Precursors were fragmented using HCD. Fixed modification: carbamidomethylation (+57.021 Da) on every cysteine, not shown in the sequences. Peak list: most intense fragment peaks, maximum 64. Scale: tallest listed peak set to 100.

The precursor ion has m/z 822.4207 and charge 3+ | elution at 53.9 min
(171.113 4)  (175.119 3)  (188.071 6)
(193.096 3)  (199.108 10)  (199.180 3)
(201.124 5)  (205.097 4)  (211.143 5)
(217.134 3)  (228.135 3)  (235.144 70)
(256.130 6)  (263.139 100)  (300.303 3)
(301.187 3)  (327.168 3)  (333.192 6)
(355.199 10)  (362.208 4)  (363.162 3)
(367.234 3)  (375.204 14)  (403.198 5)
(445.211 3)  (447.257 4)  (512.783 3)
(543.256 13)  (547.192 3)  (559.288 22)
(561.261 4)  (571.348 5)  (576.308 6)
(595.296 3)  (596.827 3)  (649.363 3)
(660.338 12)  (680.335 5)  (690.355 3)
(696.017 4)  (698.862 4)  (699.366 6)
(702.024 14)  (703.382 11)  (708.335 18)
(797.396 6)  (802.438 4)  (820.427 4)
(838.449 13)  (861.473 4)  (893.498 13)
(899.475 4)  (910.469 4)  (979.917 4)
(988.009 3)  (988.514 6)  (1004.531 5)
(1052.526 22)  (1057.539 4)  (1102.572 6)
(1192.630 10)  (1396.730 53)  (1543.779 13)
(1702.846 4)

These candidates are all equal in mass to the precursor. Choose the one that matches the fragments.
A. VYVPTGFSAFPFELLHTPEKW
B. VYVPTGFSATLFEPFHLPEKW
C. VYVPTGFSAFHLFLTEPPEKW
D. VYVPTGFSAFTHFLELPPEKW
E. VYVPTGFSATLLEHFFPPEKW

The peptide is VYVPTGFSAFPFELLHTPEKW (A).

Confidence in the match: very high
Peak labels:
* 205.097 = y1
* 333.192 = y2
* 559.288 = y4
* 660.338 = y5
* 797.396 = y6
* 910.469 = y7
* 1396.730 = y11
* 698.862 = y11^2
* 1543.779 = y12
* 1052.526 = y18^2
* 702.024 = y18^3
* 263.139 = b2
* 362.208 = b3
* 445.211 = y3-17
* 690.355 = y11-17^2
* 235.144 = a2
* 171.113 = internal PT-28
* 199.108 = internal PT
* 256.130 = internal PTG
* 355.199 = internal PEK
* 403.198 = internal PTGF
* 699.366 = y11^2 13C